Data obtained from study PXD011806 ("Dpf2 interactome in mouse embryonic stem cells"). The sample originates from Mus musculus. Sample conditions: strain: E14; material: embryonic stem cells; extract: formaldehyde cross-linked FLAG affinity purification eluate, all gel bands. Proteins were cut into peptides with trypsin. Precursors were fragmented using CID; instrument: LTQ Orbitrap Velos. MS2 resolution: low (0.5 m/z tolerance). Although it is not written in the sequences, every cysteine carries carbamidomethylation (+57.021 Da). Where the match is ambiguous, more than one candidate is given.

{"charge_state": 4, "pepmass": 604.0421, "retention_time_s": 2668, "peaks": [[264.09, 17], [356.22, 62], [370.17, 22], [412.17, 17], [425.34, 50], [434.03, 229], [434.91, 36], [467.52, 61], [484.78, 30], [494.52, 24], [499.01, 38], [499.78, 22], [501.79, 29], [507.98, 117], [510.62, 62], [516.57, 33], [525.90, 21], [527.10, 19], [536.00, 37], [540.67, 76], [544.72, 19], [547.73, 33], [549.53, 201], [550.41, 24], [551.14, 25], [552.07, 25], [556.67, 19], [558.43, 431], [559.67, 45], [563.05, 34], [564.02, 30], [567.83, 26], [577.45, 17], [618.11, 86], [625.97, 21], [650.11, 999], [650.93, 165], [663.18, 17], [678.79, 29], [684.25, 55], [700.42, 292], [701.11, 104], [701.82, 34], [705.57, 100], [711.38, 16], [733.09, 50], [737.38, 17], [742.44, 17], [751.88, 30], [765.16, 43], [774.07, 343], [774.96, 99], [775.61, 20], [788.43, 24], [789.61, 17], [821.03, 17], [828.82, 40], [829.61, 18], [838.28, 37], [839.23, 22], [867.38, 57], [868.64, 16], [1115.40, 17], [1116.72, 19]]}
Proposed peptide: SGHPSCLQFTPVM(+15.99)M(+15.99)AAVKTYR - 99%
Modified residues: oxidation on M13 and oxidation on M14
Molecular formula: C104H165N29O31S3
Monoisotopic mass: 2412.1388 Da
Mass error: +0.2 ppm
Intensity explained: 59%
Cleavages seen: 4 of 20
Protein match: Zinc finger protein ubi-d4 (Dpf2, Q61103)
Residues: 301-321
Organism: Mus musculus
Measured neutral mass: 2412.139 Da
Identified fragments:
y11++ or y16+++ 650.11
b10++ 558.43
y13++ 774.07
y12++ 700.42
b8++ or y11+++ 434.03
b10-H2O++ 549.53
b9++ 507.98
y18-H2O+++ 705.57
b8 867.38
b7++ 370.17